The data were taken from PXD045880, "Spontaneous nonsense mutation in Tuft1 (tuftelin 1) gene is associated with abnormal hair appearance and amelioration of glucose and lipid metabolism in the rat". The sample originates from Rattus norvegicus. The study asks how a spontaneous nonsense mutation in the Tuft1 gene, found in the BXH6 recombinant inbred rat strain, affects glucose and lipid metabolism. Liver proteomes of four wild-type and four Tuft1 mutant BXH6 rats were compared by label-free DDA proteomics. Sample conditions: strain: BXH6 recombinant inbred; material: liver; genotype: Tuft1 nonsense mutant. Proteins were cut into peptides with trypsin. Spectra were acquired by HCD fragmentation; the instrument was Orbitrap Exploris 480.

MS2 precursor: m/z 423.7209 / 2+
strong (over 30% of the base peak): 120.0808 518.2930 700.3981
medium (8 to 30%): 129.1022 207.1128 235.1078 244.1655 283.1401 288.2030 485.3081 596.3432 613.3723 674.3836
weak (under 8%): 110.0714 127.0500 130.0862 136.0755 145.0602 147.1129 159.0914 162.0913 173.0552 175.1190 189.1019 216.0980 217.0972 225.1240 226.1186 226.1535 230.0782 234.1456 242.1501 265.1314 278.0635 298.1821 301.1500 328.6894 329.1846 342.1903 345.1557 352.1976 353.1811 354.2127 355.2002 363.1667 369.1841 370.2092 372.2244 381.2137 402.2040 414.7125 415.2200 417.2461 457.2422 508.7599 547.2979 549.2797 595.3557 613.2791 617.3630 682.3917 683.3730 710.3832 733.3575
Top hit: GDGVTEIR
Match probability: 99%
Mods: none
Formula: C34H59N11O14
Calculated mass: 845.4243 Da
Share of listed intensity explained: 16%
Backbone bonds with an ion: 6 of 7
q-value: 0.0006
Protein match: Trafficking protein particle complex subunit 3 (Trappc3, Q5U1Z2)
Residues: 157-164
Organism: Rattus norvegicus
Neutral mass: 845.427 Da
Residues the ladder does not order: G1-D2
Fragment annotation: {"145.0602": "a2", "173.0552": "b2", "175.1190": "y1", "230.0782": "b3", "288.2030": "y2", "328.6894": "y6-H2O^2", "329.1846": "y6-NH3^2", "414.7125": "precursor-H2O^2", "417.2461": "y3", "518.2930": "y4", "617.3630": "y5", "674.3836": "y6"}